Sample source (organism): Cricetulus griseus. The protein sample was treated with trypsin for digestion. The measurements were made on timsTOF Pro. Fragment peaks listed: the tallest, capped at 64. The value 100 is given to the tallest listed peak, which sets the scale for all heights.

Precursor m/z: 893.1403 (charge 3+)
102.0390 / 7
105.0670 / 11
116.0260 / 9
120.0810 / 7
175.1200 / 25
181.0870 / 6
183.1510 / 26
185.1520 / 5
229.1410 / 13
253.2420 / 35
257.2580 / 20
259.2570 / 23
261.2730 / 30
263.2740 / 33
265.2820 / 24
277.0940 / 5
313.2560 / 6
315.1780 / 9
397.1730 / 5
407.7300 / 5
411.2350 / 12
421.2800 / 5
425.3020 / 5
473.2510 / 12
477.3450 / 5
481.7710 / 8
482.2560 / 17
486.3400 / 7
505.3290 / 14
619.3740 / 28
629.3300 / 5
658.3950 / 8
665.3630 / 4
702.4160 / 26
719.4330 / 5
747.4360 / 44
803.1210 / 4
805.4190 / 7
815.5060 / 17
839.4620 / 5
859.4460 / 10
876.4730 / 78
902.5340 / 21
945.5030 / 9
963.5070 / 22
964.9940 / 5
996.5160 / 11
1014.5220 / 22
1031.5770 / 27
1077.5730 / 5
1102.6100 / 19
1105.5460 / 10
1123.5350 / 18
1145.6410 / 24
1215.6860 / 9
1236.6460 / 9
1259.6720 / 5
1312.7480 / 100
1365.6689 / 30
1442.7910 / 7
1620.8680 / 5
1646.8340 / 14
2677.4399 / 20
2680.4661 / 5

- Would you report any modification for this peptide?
  Yes. The peptide carries the following: a TMTpro tag on the N-terminus and carbamidomethylation on C7.

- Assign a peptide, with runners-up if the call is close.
  [+304.2071]-SINQESC[+57.0215]IEPLAESITDVLVR, probability 0.99

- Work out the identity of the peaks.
  y12: 1312.7480
b5: 876.4730
b4: 747.4360
b9: 1365.6689
b3: 619.3740
y9: 1031.5770
y6: 702.4160
y1: 175.1200
b6: 963.5070
y8: 902.5340
y10: 1102.6100
b7: 1123.5350
y7: 815.5060
b2: 505.3290
b12: 1646.8340
b5-NH3: 859.4460
b7-H2O: 1105.5460
y11: 1215.6860
b6-H2O: 945.5030
y4: 486.3400
a2: 477.3450
a4: 719.4330

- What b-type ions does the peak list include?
  b2, b3, b4, b5, b6, b7, b9 and b12.

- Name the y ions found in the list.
  y1, y4, y6, y7, y8, y9, y10, y11 and y12.

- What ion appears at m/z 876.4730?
  m/z 876.4730 represents b5, namely the first 5 residues (SINQE), charge 1+.